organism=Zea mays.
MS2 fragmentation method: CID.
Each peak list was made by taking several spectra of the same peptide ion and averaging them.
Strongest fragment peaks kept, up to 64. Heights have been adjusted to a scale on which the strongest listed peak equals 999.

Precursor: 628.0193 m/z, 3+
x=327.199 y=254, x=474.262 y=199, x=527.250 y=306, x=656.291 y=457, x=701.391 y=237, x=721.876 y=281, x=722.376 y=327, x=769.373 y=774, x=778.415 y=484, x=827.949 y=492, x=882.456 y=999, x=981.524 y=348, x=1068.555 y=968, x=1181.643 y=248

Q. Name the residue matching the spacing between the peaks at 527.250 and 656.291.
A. The interval measures 129.041 and matches glutamate (E), residue mass 129.043.

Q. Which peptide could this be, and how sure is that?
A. VQVLNFISVLLEHAGDK
Probability correct: 0.99
Not ruled out: none

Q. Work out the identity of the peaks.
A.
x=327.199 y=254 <b3>, x=474.262 y=199 <internal-VLNF>, x=527.250 y=306 <y5>, x=656.291 y=457 <y6>, x=701.391 y=237 <b6>, x=721.876 y=281 <y13++>, x=722.376 y=327 <y13++ isotope>, x=769.373 y=774 <y7>, x=778.415 y=484 <y14++>, x=827.949 y=492 <y15++>, x=882.456 y=999 <y8>, x=981.524 y=348 <y9>, x=1068.555 y=968 <y10>, x=1181.643 y=248 <y11>

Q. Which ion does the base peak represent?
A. The ion at m/z 882.456 is y8, corresponding to the last 8 residues (LLEHAGDK), charge 1+.